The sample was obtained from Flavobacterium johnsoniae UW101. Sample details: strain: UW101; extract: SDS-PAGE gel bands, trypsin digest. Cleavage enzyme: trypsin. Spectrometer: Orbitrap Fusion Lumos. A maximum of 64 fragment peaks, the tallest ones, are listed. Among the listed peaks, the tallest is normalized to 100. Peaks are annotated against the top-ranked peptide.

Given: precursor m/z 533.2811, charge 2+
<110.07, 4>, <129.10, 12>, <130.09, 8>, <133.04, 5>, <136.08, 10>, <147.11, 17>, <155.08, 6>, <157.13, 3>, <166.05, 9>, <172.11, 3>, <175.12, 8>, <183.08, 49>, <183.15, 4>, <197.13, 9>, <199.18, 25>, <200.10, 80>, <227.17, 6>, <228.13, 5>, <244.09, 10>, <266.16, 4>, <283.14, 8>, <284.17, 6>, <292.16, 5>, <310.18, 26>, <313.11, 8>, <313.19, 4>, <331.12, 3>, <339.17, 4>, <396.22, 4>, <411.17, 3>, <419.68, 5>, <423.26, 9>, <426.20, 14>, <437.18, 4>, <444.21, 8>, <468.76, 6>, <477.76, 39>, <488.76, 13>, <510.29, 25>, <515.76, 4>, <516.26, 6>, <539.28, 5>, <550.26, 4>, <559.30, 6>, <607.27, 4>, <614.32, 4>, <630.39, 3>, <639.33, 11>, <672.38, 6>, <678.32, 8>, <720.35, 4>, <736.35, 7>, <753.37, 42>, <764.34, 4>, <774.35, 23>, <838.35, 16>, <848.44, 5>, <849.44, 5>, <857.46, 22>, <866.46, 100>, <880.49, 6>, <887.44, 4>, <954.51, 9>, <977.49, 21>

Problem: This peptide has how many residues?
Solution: Residues: 9.

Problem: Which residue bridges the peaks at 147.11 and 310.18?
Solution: Spacing 163.07 -> tyrosine (Y), residue mass 163.06.

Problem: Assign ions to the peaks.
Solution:
- 147.11: y1 +K
- 310.18: y2 +Y
- 423.26: y3 +L
- 510.29: y4 +S
- 639.33: y5 +E
- 753.37: y6 +N
- 866.46: y7 +L
- 200.10: b2 +AQ
- 313.19: b3 +L
- 129.10: y1-H2O
- 130.09: y1-NH3
- 292.16: y2-H2O
- 736.35: y6-NH3
- 848.44: y7-H2O
- 849.44: y7-NH3
- 977.49: y8-NH3
- 488.76: y8-H2O++
- 183.08: b2-NH3
- 172.11: a2
- 228.13: internal LN
- 244.09: internal NE
- 313.11: internal NES-H2O
- 331.12: internal NES
- 444.21: internal LNES
- 136.08: imm(Y)

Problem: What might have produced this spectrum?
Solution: AQLNESLYK
Match confidence: 99%

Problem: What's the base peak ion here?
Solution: mz=866.46; ion=y7; description=the last 7 residues (LNESLYK), charge 1+

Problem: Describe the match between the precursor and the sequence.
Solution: By calculation the m/z is 533.2824, which means an error of -2.4 ppm.

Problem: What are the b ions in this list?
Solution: b2 and b3.

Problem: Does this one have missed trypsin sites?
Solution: No.